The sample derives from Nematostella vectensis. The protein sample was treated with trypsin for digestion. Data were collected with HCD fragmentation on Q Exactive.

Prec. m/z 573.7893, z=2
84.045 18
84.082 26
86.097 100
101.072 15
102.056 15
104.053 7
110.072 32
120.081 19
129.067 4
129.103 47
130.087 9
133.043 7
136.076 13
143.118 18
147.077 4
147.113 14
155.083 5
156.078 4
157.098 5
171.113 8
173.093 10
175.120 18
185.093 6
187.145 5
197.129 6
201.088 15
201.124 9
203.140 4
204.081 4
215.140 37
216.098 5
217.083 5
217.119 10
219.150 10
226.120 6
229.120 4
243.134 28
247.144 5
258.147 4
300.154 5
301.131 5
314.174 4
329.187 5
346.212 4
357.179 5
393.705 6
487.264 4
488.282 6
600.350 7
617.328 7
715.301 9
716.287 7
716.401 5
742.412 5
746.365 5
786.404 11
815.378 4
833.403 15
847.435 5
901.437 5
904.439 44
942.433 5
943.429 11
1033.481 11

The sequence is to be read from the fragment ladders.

For the precursor at m/z 573.7893 in charge state 2+, the neutral mass is 1145.564 Da.

Series: y; read from: C-terminus; start: water plus a proton (19.018):
y1 175.120: +156.102 = R
y? 488.282: +313.162 = an unresolved gap
y? 617.328: +129.046 = E
y? 746.365: +129.037 = E
y? 833.403: +87.038 = S
y? 904.439: +71.036 = A
y? 1033.481: +129.042 = E
Last y ion to MH+: 113.09 = L/I

Here is the b series, read from the N-terminus and starting from a proton (1.007):
b2 243.134: +242.127 = tentatively E + L/I, or K + N, order unknown
b3 314.174: +71.040 = A

From these steps alone: LEASEE[gap 313.162]R. Leu and Ile weigh the same, so both are written L.

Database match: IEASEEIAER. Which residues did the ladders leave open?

IAE accounts for the 313.162 gap (calc. 313.164).
Its calculated mass is 1145.556 Da, and the precursor gives 1145.564.

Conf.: 0.99
Assigned peaks: 175.120 y1; 488.282 y4; 617.328 y5; 746.365 y6; 833.403 y7; 904.439 y8; 1033.481 y9; 243.134 b2; 314.174 b3; 215.140 a2; 84.045 E-18 immonium; 86.097 L/I immonium; 102.056 E immonium